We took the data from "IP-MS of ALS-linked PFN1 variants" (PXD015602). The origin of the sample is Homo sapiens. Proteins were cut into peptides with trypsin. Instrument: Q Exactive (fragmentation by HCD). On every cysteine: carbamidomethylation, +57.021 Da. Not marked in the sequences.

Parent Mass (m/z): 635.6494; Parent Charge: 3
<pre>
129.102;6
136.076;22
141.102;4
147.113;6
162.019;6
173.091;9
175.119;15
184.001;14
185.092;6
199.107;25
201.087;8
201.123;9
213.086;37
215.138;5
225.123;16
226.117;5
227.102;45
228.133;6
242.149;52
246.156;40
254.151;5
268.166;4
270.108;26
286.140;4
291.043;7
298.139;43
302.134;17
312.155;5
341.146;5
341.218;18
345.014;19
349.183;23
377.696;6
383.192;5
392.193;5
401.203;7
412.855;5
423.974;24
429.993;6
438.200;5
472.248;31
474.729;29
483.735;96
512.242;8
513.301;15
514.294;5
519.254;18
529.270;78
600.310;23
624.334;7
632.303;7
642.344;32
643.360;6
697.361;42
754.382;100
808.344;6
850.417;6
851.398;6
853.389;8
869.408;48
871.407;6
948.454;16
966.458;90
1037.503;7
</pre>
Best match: IQVTAEPEAPDGPAGPEAR (almost certain)
Modified residues: none | Elemental formula: C81H129N23O30 | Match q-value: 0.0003 | Order not fixed by the main ion series: I1-Q2, T4-A5, P7-E8, P16-E17
Peak assignments: 175.12 = y_1+, 246.16 = y_2+, 472.25 = y_4+, 529.27 = y_5+, 600.31 = y_6+, 697.36 = y_7+, 349.18 = y_7++, 754.38 = y_8+, 377.70 = y_8++, 869.41 = y_9+, 966.46 = y_10+, 483.74 = y_10++, 1037.50 = y_11+, 519.25 = y_11++, 632.30 = y_13++, 242.15 = b_2+, 341.22 = b_3+, 513.30 = b_5+, 642.34 = b_6+, 512.24 = y_5-NH3+, 948.45 = y_10-H2O+, 474.73 = y_10-H2O++, 225.12 = b_2-NH3+, 624.33 = b_6-H2O+, 173.09 = int TA, 185.09 = int PD-CO, 199.11 = int EP-CO, 201.09 = int AE, 201.12 = int VT, 213.09 = int PD, 226.12 = int GPA, 227.10 = int EP, 228.13 = int QV, 270.11 = int PDG, 298.14 = int AEP, 302.13 = int TAE, 341.15 = int APDG, 401.20 = int VTAE, 438.20 = int PDGPA